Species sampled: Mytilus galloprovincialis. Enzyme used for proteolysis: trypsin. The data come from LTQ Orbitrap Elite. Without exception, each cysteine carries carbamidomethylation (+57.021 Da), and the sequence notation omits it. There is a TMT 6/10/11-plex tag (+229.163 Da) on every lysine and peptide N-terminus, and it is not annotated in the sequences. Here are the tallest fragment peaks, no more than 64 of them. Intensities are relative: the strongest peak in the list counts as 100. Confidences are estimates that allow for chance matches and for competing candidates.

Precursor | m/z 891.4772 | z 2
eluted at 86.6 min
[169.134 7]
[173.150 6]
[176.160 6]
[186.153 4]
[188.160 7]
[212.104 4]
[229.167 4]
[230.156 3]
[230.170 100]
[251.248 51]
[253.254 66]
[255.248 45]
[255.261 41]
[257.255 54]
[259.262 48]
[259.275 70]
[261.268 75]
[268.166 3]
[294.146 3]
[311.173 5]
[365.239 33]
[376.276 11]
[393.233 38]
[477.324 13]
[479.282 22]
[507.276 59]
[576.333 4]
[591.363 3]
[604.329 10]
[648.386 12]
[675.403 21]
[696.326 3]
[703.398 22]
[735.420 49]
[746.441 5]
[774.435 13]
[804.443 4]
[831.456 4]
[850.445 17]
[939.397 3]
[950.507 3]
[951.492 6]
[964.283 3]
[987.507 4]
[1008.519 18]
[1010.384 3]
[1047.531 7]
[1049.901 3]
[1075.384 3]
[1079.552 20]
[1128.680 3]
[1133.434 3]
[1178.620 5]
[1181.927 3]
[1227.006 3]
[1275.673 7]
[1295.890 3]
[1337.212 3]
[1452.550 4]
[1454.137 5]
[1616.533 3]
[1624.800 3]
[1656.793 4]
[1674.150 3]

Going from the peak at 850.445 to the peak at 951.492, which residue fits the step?
Taking the difference yields 101.047, in agreement with threonine (T), residue mass 101.048.

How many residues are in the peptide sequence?
13 residues.

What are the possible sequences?
#1 YNPVAGTN[+0.9840]SGNTK	0.99

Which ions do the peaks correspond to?
230.170	whole tag
268.166	internal-PVA
311.173	internal-NPV
365.239	a1
376.276	y1
393.233	b1
477.324	y2
479.282	a2
507.276	b2
576.333	a3
591.363	y3
604.329	b3
648.386	y4
675.403	a4
703.398	b4
735.420	y5
746.441	a5
774.435	b5
831.456	b6
850.445	y6
951.492	y7
1008.519	y8
1047.531	b8
1079.552	y9
1178.620	y10
1275.673	y11

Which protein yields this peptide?
Hemicentin (MGAL_10B047027, A0A8B6FU41), residues 2379 to 2391.

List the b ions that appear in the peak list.
b1, b2, b3, b4, b5, b6 and b8.

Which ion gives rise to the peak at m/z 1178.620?
The ion at m/z 1178.620 is y10, corresponding to the last 10 residues (VAGTNSGNTK), charge 1+.

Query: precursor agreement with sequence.
m/z calculated: 891.4753. Resulting error: +2.1 ppm.